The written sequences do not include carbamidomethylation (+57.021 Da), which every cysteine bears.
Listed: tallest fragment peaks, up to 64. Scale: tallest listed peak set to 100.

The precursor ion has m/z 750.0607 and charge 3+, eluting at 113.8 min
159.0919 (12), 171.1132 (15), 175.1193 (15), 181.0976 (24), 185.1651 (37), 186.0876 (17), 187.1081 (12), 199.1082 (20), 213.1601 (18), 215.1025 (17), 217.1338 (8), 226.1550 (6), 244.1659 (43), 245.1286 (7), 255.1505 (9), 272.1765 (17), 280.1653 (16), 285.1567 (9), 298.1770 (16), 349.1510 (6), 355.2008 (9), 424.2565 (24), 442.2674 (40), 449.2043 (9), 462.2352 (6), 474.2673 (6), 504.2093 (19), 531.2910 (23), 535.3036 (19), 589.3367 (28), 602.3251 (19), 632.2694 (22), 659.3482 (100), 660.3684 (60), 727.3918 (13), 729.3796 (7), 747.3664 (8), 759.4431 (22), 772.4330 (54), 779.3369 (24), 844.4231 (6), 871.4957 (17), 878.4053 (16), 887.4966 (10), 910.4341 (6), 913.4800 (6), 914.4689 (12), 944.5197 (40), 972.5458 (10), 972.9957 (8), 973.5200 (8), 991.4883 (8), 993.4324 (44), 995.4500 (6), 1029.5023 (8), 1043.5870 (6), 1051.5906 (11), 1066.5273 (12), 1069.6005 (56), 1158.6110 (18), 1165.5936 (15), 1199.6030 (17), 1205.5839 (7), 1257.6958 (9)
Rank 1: LVPFGSDQFVDVGQVAFPTPK - 0.99
Calculated monoisotopic mass: 2247.1576 Da
Bond coverage: 12 of 20
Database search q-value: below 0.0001
Taxon: Paracoccus denitrificans
Peak identities:
| m/z | ion |
|---|---|
| 244.1659 | y2 |
| 442.2674 | y4 |
| 589.3367 | y5 |
| 660.3684 | y6 |
| 759.4431 | y7 |
| 887.4966 | y8 |
| 944.5197 | y9 |
| 1043.5870 | y10 |
| 1158.6110 | y11 |
| 1257.6958 | y12 |
| 213.1601 | b2 |
| 844.4231 | b8 |
| 991.4883 | b9 |
| 1205.5839 | b11 |
| 226.1550 | y2-H2O |
| 424.2565 | y4-H2O |
| 185.1651 | a2 |
| 285.1567 | int(VGQ) |
| 504.2093 | int(PFGSD) |
| 632.2694 | int(PFGSDQ) |

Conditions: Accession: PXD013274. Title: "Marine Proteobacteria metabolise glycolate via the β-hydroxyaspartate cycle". Species: Paracoccus denitrificans PD1222. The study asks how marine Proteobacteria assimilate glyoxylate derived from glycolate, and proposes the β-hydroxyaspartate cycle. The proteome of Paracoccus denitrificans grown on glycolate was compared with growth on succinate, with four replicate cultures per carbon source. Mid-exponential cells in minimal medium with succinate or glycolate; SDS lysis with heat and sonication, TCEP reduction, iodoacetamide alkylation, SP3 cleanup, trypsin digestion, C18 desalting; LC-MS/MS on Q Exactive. The sample: strain: PD1222; material: cells; time: mid-exponential phase; extract: SDS lysate, tryptic peptides (SP3). Protein cleavage by trypsin. Data were collected on Q Exactive.